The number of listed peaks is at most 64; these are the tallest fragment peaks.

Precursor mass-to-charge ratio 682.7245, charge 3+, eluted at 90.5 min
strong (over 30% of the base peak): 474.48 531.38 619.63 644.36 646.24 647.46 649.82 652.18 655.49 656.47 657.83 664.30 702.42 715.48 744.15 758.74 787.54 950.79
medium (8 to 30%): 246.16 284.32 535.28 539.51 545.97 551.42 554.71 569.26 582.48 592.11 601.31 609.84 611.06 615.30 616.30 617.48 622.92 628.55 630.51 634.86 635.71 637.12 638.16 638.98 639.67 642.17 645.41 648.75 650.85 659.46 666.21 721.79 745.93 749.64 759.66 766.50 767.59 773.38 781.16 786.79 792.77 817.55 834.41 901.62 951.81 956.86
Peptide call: AETARLTSFIGAIAIGDLVK - 0.99
Calculated monoisotopic mass: 2045.1521 Da
Mass error: -0.2 ppm
Intensity explained: 26%
Source protein: T-complex protein 1 subunit beta (CCT2, P78371)
Location: 21-40
Order not fixed by the main ion series: A1-F9, G11-A12, D17-L18
Peak identities:
246.16	y2
474.48	y4
531.38	y5
535.28	y11++
545.97	b10++
609.84	b12++
644.36	y6
645.41	y6 13C
715.48	y7
749.64	b15-H2O++
758.74	b15++
950.79	b19++

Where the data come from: The analysed material came from Homo sapiens. Sample details: strain: 38HK (HPV38 E6/E7-transformed keratinocytes); material: nuclear protein extract; extract: tandem affinity purification (IgG then calmodulin). Digestion protease: trypsin. Recorded with CID fragmentation (instrument: LTQ Orbitrap Elite). Fragment m/z values are accurate only to about 0.5.